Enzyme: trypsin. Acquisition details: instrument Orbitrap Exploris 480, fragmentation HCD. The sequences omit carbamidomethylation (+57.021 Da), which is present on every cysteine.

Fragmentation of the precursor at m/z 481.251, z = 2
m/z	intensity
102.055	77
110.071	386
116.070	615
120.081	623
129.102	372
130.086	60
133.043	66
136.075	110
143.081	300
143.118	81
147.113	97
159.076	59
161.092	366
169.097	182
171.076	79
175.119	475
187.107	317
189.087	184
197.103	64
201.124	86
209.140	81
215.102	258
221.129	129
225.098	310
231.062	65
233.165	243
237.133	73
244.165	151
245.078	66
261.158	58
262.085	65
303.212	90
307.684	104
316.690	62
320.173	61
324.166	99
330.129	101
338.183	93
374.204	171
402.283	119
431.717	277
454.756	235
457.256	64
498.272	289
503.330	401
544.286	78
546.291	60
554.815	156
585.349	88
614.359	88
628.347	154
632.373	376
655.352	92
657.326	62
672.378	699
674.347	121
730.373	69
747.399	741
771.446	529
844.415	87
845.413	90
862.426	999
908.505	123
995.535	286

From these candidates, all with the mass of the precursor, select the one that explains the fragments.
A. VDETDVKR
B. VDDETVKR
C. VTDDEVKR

Option B: VDDETVKR.

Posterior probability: 99%
Explained peaks:
immonium E 102.055
y1 175.119
a2 187.107
b2 215.102
y2 303.212
y5-H2O^2+ 307.684
y5^2+ 316.690
b3 330.129
y6^2+ 374.204
y3 402.283
y7^2+ 431.717
y4 503.330
y5-H2O 614.359
y5 632.373
y6-NH3 730.373
y6 747.399
y7-H2O 844.415
y7-H2O isotope 845.413
y7 862.426